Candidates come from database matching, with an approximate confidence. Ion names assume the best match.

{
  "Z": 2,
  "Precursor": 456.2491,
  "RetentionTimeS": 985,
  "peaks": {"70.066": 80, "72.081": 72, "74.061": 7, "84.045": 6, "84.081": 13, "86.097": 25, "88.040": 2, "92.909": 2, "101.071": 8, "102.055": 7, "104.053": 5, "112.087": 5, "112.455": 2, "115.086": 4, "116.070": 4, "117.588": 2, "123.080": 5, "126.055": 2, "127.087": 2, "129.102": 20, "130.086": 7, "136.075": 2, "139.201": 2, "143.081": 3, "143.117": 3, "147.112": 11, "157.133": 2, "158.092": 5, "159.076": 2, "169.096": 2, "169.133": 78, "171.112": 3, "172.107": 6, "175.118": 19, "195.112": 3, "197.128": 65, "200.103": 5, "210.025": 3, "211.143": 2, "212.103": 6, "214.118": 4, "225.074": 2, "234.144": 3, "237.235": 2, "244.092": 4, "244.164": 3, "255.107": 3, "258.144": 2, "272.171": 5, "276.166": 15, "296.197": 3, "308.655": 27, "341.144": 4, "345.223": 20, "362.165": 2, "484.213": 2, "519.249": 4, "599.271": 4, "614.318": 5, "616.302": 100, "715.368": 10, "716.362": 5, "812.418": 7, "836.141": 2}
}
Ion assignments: y1 +R at 175.118 | y2 +T at 276.166 | y4 +NE at 519.249 | y5 +P at 616.302 | y5++ at 308.655 | y6 +V at 715.368 | y7 +P at 812.418 | b2 +VP at 197.128 | b3 +V at 296.197 | y1-NH3 at 158.092 | y5-NH3 at 599.271 | a2 at 169.133 | internal PN at 212.103 | internal NE at 244.092 | internal PNE at 341.144 | imm. P at 70.066 | imm. V at 72.081 | imm. T at 74.061 | imm. E-H2O at 84.045 | imm. E at 102.055 | imm. R-NH3 at 112.087
Possible identities: {"VPVPNETR": "99%"}
Share of listed intensity explained: 71% | Bonds covered: 6 of 7 | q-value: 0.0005

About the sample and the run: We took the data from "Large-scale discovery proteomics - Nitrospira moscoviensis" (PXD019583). The sample was sourced from Nitrospira moscoviensis. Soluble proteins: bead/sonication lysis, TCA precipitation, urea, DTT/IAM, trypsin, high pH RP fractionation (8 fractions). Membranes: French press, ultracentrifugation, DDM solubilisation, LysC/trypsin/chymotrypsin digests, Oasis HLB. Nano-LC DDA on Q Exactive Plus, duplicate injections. Sample details: run type: fraction series; strain: M-1; genome: NZ_CP011801.1; material: cells; medium: NOB mineral salts medium with nitrite; setting: membrane bioreactor, steady state; extract: soluble protein fraction, high pH reversed-phase fractionated; fraction: high pH fraction 1. The digestion used trypsin.